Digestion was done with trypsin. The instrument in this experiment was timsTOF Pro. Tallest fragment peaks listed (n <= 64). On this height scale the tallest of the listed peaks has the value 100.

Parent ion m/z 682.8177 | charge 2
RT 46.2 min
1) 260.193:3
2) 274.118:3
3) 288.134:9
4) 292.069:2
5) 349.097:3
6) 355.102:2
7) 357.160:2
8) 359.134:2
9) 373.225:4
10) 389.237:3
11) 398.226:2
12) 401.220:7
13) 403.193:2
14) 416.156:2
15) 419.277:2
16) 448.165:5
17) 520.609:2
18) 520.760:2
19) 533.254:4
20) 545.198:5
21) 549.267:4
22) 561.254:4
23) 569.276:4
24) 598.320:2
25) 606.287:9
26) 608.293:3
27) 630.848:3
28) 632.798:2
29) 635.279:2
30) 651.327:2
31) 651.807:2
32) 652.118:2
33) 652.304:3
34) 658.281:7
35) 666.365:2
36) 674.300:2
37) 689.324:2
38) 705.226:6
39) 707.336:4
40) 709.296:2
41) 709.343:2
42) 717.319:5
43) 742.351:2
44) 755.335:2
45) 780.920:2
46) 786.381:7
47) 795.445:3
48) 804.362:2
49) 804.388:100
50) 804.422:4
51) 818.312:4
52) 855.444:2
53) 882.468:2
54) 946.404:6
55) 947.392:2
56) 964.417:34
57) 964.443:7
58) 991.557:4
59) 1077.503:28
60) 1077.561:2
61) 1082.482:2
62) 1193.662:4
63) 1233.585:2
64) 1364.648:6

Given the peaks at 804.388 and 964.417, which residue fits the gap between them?
Subtraction gives 160.029, which matches the residue mass of cysteine (C) with carbamidomethylation (160.031).

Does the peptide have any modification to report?
Yes; carbamidomethylation on C5 and carbamidomethylation on C9.

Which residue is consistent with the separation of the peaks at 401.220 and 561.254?
The match is cysteine (C) with carbamidomethylation: gap 160.034, residue mass 160.031.

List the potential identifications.
MGVLC[Carbamidomethyl]PTGC[Carbamidomethyl]ELK [secure]

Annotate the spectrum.
y2 260.193
int. LC[Carbamidomethyl] 274.118
b3 288.134
int. C[Carbamidomethyl]PT 359.134
a4 373.225
y3 389.237
b4 401.220
int. C[Carbamidomethyl]PTG 416.156
a5 533.254
int. PTGC[Carbamidomethyl]E 545.198
y4 549.267
b5 561.254
y5 606.287
y11-18^2+ 608.293
int. PTGC[Carbamidomethyl]EL 658.281
prec-17^2+ 674.300
y6-18 689.324
y6 707.336
y7-18 786.381
y7 804.388
y8-18 946.404
y8-17 947.392
y8 964.417
y9 1077.503
y11 1233.585